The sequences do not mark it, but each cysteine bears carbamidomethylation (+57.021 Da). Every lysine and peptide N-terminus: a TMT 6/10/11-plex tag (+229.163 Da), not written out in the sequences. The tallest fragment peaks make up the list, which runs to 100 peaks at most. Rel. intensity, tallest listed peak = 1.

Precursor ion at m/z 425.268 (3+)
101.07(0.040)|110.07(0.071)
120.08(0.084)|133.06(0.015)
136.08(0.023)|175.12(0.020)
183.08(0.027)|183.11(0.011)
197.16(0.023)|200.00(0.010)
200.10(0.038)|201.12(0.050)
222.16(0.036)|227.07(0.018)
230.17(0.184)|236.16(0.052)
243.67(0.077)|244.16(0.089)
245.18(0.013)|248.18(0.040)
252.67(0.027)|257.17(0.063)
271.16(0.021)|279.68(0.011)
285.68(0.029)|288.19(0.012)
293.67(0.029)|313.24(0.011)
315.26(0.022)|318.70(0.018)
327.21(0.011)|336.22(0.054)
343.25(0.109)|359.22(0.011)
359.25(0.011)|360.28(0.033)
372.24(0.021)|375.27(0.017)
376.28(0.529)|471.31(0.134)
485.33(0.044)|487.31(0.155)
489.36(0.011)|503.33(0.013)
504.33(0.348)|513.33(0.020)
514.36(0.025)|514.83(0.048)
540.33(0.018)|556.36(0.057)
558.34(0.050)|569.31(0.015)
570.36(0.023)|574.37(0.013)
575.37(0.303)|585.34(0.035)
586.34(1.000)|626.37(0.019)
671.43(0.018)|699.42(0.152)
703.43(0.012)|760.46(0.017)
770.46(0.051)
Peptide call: LQDIAQK, confident
Bond coverage: 6 of 6
Protein: Lrp/AsnC family transcriptional regulator (DQK91_05615, A0A6P1ZI76)
Taxon: Oceanidesulfovibrio marinus
Precursor neutral mass: 1272.782 Da
Order not shown by the fragments: none
Fragment assignments: {"586.34": "b3", "376.28": "y1", "504.33": "y2", "575.37": "y3", "230.17": "intact tag", "487.31": "y2-NH3", "699.42": "b4", "471.31": "b2", "343.25": "b1", "244.16": "y2-NH3²⁺", "336.22": "y4-NH3²⁺", "770.46": "b5", "558.34": "a3", "101.07": "imm(Q)", "200.10": "AQ internal", "252.67": "y2²⁺", "315.26": "a1", "671.43": "y4-NH3", "569.31": "b3-NH3", "288.19": "y3²⁺", "359.25": "y1-NH3", "279.68": "y3-NH3²⁺"}

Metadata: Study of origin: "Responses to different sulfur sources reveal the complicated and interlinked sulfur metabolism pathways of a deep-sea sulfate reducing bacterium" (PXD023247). The origin of the sample is Oceanidesulfovibrio marinus. The sample: run type: fraction series; strain: CS1; material: cells. Protease for the digest: trypsin. Data were collected with HCD fragmentation on Q Exactive Plus.